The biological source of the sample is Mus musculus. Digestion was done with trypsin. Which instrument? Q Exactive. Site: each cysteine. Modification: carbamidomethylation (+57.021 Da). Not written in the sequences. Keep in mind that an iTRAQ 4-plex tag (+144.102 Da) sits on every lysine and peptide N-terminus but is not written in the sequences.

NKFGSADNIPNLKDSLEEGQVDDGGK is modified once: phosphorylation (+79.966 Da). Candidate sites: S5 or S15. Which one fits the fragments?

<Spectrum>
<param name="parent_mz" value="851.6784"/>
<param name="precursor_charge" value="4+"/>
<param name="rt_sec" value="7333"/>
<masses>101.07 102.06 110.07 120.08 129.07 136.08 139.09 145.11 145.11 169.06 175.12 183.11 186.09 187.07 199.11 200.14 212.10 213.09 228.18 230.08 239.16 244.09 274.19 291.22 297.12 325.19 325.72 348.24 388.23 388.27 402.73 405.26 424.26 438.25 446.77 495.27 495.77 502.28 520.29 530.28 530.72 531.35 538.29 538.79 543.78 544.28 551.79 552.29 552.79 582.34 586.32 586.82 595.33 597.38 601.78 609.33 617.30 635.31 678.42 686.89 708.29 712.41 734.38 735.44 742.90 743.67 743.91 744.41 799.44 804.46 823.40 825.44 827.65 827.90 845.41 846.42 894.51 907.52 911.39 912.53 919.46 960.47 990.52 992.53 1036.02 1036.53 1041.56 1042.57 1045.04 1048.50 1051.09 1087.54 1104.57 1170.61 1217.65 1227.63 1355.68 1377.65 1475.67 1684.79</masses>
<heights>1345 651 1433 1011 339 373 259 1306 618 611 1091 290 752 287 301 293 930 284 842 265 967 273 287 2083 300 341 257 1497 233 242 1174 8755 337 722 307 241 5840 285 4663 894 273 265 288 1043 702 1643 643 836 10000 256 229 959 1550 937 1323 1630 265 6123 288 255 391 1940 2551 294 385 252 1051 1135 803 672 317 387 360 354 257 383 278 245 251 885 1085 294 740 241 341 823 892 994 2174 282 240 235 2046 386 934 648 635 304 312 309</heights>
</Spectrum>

The fragment evidence, b8 2+ at 601.78, y17 2+ at 1045.04 and y12 at 1377.65, agrees with S5 but not with S15. The peptide is NKFGS[+79.9663]ADNIPNLKDSLEEGQVDDGGK, with the modification on S5.

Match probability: 99%
Matched peaks:
ion	m/z
y1	291.22
y2	348.24
y3	405.26
y4	520.29
y5	635.31
y6	734.38
y8	919.46
y9	1048.50
y12	1377.65
y17 2+	1045.04
b2	531.35
b3	678.42
b4	735.44
b8 2+	601.78
y1-NH3	274.19
y3-NH3	388.23
y4-H2O	502.28
y5-H2O	617.30
y7-NH3	845.41
y13-NH3	1475.67
y17-H2O 2+	1036.02
y17-NH3 2+	1036.53
b5-H3PO4	804.46
b5-H3PO4 2+	402.73
b6-H3PO4 2+	438.25
b7-H3PO4	990.52
b7-H3PO4 2+	495.77
b8-H3PO4	1104.57
b8-H3PO4 2+	552.79
b9-H3PO4	1217.65
b9-H3PO4 2+	609.33
b13-H3PO4 2+	907.52
GQ internal	186.09
AD internal	187.07
PN internal	212.10
DN internal	230.08
NIP internal	325.19
PNLK internal	597.38
PNLKD internal	712.41
PNLKDS internal	799.44
Q immonium	101.07
E immonium	102.06
F immonium	120.08
cleaved tag	145.11